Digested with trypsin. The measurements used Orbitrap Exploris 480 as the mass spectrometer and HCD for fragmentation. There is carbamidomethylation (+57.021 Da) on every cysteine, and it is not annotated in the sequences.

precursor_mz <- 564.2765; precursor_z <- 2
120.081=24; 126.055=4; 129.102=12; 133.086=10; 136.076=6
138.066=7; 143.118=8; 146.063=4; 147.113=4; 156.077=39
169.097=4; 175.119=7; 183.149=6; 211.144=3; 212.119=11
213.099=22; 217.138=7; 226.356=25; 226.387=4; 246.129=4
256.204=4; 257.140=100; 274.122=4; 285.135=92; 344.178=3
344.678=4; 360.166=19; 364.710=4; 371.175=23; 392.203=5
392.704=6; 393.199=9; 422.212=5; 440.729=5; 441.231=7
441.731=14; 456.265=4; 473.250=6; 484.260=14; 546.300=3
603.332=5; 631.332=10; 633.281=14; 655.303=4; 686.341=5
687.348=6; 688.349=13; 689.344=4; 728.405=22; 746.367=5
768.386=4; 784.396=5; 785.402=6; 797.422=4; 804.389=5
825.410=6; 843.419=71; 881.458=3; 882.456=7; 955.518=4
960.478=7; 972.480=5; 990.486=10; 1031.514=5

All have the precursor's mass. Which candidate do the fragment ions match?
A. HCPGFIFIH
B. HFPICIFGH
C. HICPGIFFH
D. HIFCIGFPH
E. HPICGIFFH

Answer: B
For the b and y ions, the match counts are 3 for A, 13 for B, 4 for C, 3 for D and 4 for E.

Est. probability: 99%
Ions assigned: y1 (156.08); y2 (213.10); y3 (360.17); y4 (473.25); y5 (633.28); y6 (746.37); y7 (843.42); y7(2+) (422.21); y8 (990.49); b2 (285.14); b5 (655.30); b6 (768.39); b8 (972.48); y1-H2O (138.07); a2 (257.14); int. PI-CO (183.15); int. PI (211.14); int. IC-CO (246.13); int. IC (274.12); int. PIC (371.18); int. PICI (484.26); int. PICIF (631.33); int. PICIFG (688.35); immonium F (120.08)